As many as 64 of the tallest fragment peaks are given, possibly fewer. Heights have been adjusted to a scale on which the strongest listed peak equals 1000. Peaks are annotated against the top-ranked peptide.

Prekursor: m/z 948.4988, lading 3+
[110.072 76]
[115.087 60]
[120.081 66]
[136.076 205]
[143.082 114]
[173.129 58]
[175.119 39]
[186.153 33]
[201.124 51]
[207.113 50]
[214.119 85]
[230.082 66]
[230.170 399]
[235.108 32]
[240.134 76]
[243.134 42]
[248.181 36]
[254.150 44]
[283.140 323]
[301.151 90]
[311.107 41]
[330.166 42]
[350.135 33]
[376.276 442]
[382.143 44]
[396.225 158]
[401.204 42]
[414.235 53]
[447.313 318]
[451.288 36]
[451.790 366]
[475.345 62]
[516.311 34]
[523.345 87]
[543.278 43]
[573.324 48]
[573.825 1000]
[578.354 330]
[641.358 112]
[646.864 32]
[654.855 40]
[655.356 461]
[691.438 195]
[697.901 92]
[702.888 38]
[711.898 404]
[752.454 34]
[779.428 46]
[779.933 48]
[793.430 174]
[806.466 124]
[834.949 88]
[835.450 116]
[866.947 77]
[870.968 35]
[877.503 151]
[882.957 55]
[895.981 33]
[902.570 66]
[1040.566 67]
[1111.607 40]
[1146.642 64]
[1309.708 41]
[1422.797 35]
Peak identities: 376.276 -> y1 +K[TMT6plex], 447.313 -> y2 +A, 578.354 -> y3 +M, 691.438 -> y4 +I, 806.466 -> y5 +D, 877.503 -> y6 +A, 1040.566 -> y7 +Y, 1111.607 -> y8 +A, 902.570 -> b4, 451.790 -> b4++, 516.311 -> b5++ +E, 1146.642 -> b6 +D, 573.825 -> b6++, 1309.708 -> b7 +Y, 655.356 -> b7++, 1422.797 -> b8 +L, 711.898 -> b8++, 793.430 -> b9++ +Y, 866.947 -> b10++ +M[Oxidation], 702.888 -> b8-H2O++, 207.113 -> internal-AY-CO, 235.108 -> internal-AY, 311.107 -> internal-YM[Oxidation], 350.135 -> internal-YAD, 382.143 -> internal-YM[Oxidation]A, 136.076 -> imm Y, 230.170 -> tag ion
Candidate peptides: {"[TMT6plex]-SK[TMT6plex]LDEDYLYM[Oxidation]AYADIMAK[TMT6plex]": "99%"}
Modified residues: a TMT 6/10/11-plex tag on the N-terminus, a TMT 6/10/11-plex tag on K2, oxidation on M10 and a TMT 6/10/11-plex tag on K18; Chemical formula: C120[13C]12H206N23[15N]3O38S2; Calculated monoisotopic mass: 2842.4741 Da; Precursor mass error: +0.2 ppm; Share of listed intensity explained: 67%; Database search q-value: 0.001; Protein: Ryanodine receptor 1 (Ryr1, E9PZQ0); Position in protein: 3715-3732; Species: Mus musculus; Measured neutral mass: 2842.475 Da; Residues the ladder does not order: S1-D4

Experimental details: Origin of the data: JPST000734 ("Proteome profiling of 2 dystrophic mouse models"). Sample: Mus musculus. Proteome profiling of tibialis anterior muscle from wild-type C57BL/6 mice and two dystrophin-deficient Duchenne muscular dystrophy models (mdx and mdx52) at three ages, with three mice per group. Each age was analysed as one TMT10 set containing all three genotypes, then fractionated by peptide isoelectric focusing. Experimental condition: strain: C57BL/6 background; material: tibialis anterior muscle; health: mixed: healthy and Duchenne muscular dystrophy models; time: 16 weeks of age; multiplexed genotypes: wild type, mdx, mdx52 (3 mice each); fraction: IEF fraction 32. The proteins had been digested by trypsin. Recorded with HCD fragmentation (instrument: Q Exactive).